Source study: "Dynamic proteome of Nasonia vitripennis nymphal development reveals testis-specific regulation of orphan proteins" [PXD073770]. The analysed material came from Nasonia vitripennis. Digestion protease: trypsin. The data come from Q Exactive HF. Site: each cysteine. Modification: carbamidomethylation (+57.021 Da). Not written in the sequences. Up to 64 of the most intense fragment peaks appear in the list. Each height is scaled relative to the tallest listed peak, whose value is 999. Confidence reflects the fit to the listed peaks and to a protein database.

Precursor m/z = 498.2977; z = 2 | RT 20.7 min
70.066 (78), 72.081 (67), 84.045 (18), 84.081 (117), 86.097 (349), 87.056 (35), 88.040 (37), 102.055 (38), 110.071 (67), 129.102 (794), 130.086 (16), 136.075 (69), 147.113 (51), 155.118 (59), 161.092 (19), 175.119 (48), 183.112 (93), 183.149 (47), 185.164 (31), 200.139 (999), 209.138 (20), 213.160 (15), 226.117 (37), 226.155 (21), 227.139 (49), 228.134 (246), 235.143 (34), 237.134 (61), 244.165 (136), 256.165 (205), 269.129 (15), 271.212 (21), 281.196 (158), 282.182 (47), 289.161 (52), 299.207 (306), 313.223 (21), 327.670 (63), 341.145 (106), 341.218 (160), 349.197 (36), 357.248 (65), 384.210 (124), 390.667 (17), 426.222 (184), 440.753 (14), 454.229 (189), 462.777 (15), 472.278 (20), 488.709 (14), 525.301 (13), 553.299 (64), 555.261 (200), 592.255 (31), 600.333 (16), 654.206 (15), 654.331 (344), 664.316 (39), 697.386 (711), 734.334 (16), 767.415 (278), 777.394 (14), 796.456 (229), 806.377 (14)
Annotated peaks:
* 147.113 = y1 +K
* 244.165 = y2 +P
* 357.248 = y3 +L
* 472.278 = y4 +D
* 600.333 = y5 +Q
* 697.386 = y6 +P
* 349.197 = y6 2+
* 796.456 = y7 +V
* 462.777 = y8 2+ +K
* 200.139 = b2 +AK
* 299.207 = b3 +V
* 129.102 = y1-H2O
* 130.086 = y1-NH3
* 226.155 = y2-H2O
* 227.139 = y2-NH3
* 183.112 = b2-NH3
* 281.196 = b3-H2O
* 282.182 = b3-NH3
* 271.212 = a3
* 226.117 = PQ internal
* 341.145 = PQD internal
* 454.229 = PQDL internal
* 70.066 = Imm-P
* 72.081 = Imm-V
* 84.045 = Imm-Q-NH3
* 84.081 = Imm-K-NH3
* 86.097 = Imm-L/I
* 88.040 = Imm-D
Candidate: AKVPQDLPK (high, 99%)
Modifications: none | Chemical formula: C45H78N12O13 | Precursor mass error: -0.3 ppm | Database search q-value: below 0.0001 | Precursor neutral mass: 994.581 Da | Stretches of unproven order: none
Looks chimeric with: NLLVEHGGR, charge 2, m/z 497.78; its peaks: y1 175.119, b2 228.134, y3 289.161, b3 341.218, y4 426.222, y5 555.261, y6 654.331, y7 767.415